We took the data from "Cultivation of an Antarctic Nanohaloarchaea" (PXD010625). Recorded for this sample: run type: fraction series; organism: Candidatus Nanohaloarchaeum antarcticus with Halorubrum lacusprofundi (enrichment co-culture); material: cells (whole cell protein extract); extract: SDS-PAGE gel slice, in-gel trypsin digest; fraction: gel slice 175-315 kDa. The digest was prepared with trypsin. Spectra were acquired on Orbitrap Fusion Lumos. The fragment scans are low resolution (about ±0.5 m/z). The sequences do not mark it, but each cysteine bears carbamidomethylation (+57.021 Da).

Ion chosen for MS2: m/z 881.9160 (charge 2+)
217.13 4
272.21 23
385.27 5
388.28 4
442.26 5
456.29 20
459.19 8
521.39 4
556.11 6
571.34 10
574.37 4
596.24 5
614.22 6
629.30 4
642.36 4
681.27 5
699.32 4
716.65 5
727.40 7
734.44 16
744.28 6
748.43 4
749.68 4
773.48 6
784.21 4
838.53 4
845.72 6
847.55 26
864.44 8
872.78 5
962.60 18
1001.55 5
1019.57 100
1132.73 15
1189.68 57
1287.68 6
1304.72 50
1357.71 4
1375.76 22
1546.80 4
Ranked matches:
1) DTGNADGLGDLYDAIPR: very strong
Chemical formula: C74H115N21O29
Cleavages seen: 13 of 16
Residues the ladder does not order: D1-T2, G3-N4, P16-R17
Marked peaks: [(1019.57, "y9"), (1189.68, "y11"), (1304.72, "y12"), (847.55, "y7"), (272.21, "y2"), (1375.76, "y13"), (456.29, "y4"), (962.60, "y8"), (734.44, "y6"), (1132.73, "y10"), (571.34, "y5"), (459.19, "b5"), (727.40, "b8-NH3"), (614.22, "b7-NH3"), (773.48, "a9"), (744.28, "b8"), (1287.68, "y12-NH3"), (556.11, "b6-H2O"), (442.26, "b5-NH3"), (385.27, "y3"), (388.28, "b4"), (574.37, "b6"), (217.13, "b2"), (1546.80, "y15"), (1357.71, "y13-H2O")]